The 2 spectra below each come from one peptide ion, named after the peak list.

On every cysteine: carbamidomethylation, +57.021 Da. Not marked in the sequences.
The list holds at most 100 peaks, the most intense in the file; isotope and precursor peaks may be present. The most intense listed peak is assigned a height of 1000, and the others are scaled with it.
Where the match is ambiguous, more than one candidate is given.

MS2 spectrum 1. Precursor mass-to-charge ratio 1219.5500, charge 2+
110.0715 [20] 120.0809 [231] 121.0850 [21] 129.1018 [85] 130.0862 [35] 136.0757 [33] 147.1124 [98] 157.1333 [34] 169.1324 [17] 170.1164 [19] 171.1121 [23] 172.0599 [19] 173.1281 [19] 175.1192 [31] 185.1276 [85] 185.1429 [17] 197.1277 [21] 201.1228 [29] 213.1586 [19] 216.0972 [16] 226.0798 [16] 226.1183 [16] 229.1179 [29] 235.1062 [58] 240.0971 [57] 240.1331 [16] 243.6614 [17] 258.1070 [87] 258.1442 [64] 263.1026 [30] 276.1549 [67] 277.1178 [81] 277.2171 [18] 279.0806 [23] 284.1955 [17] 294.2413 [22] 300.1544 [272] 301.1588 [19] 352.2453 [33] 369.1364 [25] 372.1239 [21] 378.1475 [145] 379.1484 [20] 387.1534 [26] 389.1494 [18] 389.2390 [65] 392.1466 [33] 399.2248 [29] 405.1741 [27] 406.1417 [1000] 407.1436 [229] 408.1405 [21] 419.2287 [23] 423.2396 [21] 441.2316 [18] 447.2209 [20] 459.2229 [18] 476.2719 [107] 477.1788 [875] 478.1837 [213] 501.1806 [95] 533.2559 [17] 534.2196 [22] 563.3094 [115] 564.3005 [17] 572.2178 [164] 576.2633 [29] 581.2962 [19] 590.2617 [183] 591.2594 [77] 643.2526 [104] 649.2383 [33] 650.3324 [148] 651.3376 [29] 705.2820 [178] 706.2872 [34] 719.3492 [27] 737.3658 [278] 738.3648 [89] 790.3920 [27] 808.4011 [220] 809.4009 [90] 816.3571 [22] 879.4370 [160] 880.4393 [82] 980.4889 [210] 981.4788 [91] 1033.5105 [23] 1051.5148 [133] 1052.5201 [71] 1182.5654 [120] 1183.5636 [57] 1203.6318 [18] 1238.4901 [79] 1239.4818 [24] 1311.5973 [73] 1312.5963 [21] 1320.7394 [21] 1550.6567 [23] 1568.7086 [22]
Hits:
1. CYVALDFEQEMATAASSSSLEK at M+1, 90%
Matched peaks:
y7: 737.3658
internal ALD: 300.1544
immonium F: 120.0809
y8: 808.4011
y10: 980.4889
y9: 879.4370
y6: 650.3324
y11: 1051.5148
y12: 1182.5654
y5: 563.3094
y4: 476.2719
y1: 147.1124
y8 isotope: 809.4009
y7 isotope: 738.3648
y1-H2O: 129.1018
y9 isotope: 880.4393
b10-NH3: 1238.4901
y13: 1311.5973
y11 isotope: 1052.5201
y2: 276.1549
y3: 389.2390
y2-H2O: 258.1442
y12 isotope: 1183.5636
y1-NH3: 130.0862
immonium Y: 136.0757
internal DFE: 392.1466
y6 isotope: 651.3376
internal VALD: 399.2248
y8-H2O: 790.3920
internal FEQ: 405.1741
y7-H2O: 719.3492
internal EQE: 387.1534
y11-H2O: 1033.5105
y15: 1568.7086
internal FEQE: 534.2196
immonium F isotope: 121.0850
y13 isotope: 1312.5963
internal ALDF: 447.2209
internal ALD isotope: 301.1588
internal QEM: 389.1494
internal VAL: 284.1955

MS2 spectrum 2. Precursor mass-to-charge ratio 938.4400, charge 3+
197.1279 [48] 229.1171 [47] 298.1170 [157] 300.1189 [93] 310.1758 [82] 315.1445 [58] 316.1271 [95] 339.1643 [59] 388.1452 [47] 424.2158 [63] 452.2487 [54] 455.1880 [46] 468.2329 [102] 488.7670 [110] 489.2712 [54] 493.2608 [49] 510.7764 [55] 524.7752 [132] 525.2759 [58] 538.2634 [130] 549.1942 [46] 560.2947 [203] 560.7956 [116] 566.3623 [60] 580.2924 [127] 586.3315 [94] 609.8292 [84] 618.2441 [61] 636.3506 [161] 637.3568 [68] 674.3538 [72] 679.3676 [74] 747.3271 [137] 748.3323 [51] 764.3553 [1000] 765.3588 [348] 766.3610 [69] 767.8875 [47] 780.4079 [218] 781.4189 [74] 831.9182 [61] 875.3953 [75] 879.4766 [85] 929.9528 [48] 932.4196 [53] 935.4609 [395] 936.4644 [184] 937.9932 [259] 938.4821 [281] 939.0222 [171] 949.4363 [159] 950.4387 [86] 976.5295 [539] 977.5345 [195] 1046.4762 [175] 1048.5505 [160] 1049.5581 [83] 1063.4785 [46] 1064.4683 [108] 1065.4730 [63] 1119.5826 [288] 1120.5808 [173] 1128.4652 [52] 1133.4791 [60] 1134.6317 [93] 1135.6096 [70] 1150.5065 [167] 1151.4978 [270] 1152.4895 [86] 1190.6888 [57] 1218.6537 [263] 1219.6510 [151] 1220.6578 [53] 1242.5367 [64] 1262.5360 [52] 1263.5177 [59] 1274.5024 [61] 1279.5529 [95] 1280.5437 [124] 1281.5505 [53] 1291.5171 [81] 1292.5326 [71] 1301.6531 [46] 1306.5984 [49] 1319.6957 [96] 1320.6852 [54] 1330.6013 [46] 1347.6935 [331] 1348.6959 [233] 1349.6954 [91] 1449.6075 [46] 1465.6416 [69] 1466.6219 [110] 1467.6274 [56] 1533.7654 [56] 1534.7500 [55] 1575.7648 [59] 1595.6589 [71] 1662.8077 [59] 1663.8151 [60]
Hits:
1. (ac)-VKGFYPSDIAVEWESNGQPENNYK, 90%
Matched peaks:
y6: 764.3553
y6 isotope: 765.3588
y10: 1150.5065
y8: 949.4363
y6-NH3: 747.3271
y4: 538.2634
y11: 1279.5529
internal PSD: 300.1189
y8 isotope: 950.4387
y2: 310.1758
y7-NH3: 875.3953
y12: 1465.6416
y6 2nd isotope: 766.3610
y3: 424.2158
y10-NH3: 1133.4791
b13: 1534.7500
p-H2O^3+: 932.4196
y11-NH3: 1262.5360
y6-NH3 isotope: 748.3323
b13^2+: 767.8875
internal ESNG: 388.1452
internal PENN: 455.1880
y9: 1063.4785

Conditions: Taxon: Homo sapiens. Dissociation method: HCD.